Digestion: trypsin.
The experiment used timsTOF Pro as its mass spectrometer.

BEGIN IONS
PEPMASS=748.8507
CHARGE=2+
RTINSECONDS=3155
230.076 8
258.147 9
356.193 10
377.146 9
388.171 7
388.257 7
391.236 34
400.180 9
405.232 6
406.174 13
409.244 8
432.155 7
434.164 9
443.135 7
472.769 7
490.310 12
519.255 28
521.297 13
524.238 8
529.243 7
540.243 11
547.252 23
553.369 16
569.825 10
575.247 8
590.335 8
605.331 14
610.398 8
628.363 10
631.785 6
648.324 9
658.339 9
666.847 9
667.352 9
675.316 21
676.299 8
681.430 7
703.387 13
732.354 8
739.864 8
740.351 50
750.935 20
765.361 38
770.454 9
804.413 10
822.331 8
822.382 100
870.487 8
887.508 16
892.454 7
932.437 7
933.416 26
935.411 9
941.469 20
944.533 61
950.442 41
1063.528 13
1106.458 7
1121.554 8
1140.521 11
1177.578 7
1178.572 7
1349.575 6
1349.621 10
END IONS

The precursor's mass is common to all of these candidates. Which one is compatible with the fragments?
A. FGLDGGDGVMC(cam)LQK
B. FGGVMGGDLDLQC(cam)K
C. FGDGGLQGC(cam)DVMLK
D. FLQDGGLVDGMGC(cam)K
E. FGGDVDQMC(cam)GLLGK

Choice C (FGDGGLQGC(cam)DVMLK). b and y ions matched to peaks: 5 for A, 2 for B, 14 for C, 2 for D and 3 for E.

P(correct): 99%
Matched peaks:
230.076: GDG internal
356.193: GGLQ internal
377.146: b4
391.236: y3
406.174: a5
432.155: GC(cam)DV internal
434.164: b5
490.310: y4
519.255: a6
529.243: b6-H2O
547.252: b6
605.331: y5
675.316: b7
765.361: y6
822.382: y7
932.437: y8-H2O
933.416: y8-NH3
950.442: y8
1063.528: y9
1106.458: b11
1177.578: y11
1178.572: y11 isotope
1349.621: y13